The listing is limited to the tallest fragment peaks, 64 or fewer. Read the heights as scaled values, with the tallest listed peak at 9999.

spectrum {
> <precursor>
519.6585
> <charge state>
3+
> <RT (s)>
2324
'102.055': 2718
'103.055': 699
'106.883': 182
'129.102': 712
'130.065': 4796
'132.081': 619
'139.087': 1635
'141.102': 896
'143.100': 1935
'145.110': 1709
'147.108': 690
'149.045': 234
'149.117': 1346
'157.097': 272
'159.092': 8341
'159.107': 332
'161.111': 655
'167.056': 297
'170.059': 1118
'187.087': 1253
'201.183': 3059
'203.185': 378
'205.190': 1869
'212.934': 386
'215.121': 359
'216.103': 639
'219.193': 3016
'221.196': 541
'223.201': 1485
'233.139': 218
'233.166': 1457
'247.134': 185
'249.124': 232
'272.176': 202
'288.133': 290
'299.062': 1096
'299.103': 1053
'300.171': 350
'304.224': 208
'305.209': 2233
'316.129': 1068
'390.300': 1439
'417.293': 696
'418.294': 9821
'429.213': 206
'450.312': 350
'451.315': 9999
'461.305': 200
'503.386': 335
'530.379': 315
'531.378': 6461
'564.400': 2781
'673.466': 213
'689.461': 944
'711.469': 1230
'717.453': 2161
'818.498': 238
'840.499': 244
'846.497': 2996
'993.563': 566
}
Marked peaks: y1+ +K[+304.2054] 451.315, y2+ +I 564.400, y3+ +F 711.469, y4+ +E 840.499, b1+ +[+304.2054]-I 418.294, b2+ +I 531.378, b3+ +W 717.453, b4+ +E 846.497, b5+ +F 993.563, a1+ 390.300, a2+ 503.386, a3+ 689.461, a4+ 818.498, int(IW-CO) 272.176, int(WE-CO) 288.133, int(IW) 300.171, int(WE) 316.129, int(IWE) 429.213, imm E 102.055, imm W 159.092, whole tag 305.209
Candidates:
1. [+304.2054]-IIWEFIK[+304.2054]: confident, 98%
PTMs: an iTRAQ 8-plex tag on the N-terminus and an iTRAQ 8-plex tag on K7; Elemental formula: C63[13C]14H121N15[15N]2O16; Theoretical neutral mass: 1555.9588 Da; Matched intensity: 59%; Bonds covered: 6 of 6; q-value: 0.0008; Neutral mass: 1555.954 Da; Order not shown by the fragments: none

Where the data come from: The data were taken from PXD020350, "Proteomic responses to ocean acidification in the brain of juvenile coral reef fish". Organism(s): Acanthochromis polyacanthus. The sample: material: whole brain; time: juvenile, 5 weeks old; extract: protein, tryptic peptides, SCX fractionated; mixed channels: control and elevated CO2 (short-term, long-term, inter-generational) for sensitive and tolerant parental phenotypes. The proteins underwent trypsin digestion. Instrument used: Q Exactive HF.